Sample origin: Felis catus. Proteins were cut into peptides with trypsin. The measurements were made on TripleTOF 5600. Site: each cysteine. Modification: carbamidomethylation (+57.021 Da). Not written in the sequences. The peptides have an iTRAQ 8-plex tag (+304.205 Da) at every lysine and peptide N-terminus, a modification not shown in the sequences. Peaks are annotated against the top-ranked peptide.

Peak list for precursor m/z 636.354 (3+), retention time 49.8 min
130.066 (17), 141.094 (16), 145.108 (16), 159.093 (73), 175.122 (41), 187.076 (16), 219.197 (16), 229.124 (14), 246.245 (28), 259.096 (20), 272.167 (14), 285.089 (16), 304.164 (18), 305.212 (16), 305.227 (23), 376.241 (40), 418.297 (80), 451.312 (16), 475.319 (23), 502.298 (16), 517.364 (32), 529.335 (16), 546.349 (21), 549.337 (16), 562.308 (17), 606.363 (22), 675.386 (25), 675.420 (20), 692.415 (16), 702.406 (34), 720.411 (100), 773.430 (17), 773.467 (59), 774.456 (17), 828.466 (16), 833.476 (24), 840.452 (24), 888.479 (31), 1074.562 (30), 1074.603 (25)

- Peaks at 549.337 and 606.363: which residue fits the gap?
  Delta = 57.026; match: glycine (G) (residue mass 57.021).

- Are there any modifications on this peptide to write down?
  Negative.

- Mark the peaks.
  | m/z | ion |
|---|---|
| 175.12 | y1 |
| 304.16 | y2 |
| 502.30 | y4 |
| 702.41 | y6 |
| 888.48 | y8 |
| 1074.56 | y9 |
| 418.30 | b1 |
| 549.34 | b2 |
| 606.36 | b3 |
| 720.41 | b4 |
| 833.48 | b5 |
| 159.09 | imm W |
| 305.21 | intact tag |

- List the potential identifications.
  1. IMGNIWDASLVVER | 0.99

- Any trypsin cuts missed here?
  Zero.

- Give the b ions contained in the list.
  b1, b2, b3, b4 and b5.

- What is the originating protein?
  Nucleoporin 155 (NUP155, A0ABI7ZY25), residues 673 to 686.

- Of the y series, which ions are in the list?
  y1, y2, y4, y6, y8 and y9.